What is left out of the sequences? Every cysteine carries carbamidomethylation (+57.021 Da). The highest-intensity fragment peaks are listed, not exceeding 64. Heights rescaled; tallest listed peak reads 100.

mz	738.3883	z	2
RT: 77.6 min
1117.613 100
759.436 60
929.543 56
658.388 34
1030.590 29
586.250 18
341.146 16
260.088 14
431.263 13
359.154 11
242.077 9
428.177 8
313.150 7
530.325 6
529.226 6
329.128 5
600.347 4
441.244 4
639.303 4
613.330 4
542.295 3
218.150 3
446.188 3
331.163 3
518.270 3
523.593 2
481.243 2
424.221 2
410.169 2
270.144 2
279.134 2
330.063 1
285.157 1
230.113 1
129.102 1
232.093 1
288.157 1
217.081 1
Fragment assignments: 218.150: y2 +AK, 431.263: y4 +NV, 530.325: y5 +V, 658.388: y7 +GA, 759.436: y8 +T, 929.543: y10 +GL, 1030.590: y11 +T, 1117.613: y12 +S, 260.088: b2 +[Carbamyl]-DT, 359.154: b3 +V, 446.188: b4 +S, 129.102: y1-H2O, 242.077: b2-H2O, 341.146: b3-H2O, 428.177: b4-H2O, 529.226: b5-H2O, 586.250: b6-H2O, 232.093: a2, 331.163: a3, 230.113: int TGA, 270.144: int TVS-H2O, 285.157: int AVN, 288.157: int TVS
Candidate: [Carbamyl]-DTVSTGLTGAVNVAK
Estimated confidence: more likely than not

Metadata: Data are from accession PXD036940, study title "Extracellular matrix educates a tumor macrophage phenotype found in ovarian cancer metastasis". The analysed material came from Homo sapiens. Recorded for this sample: clinical group: ovarian cancer metastasis; extract: ECM enrichment, urea solubilization, trypsin digest. Protein cleavage by trypsin. MS/MS acquired on Q Exactive.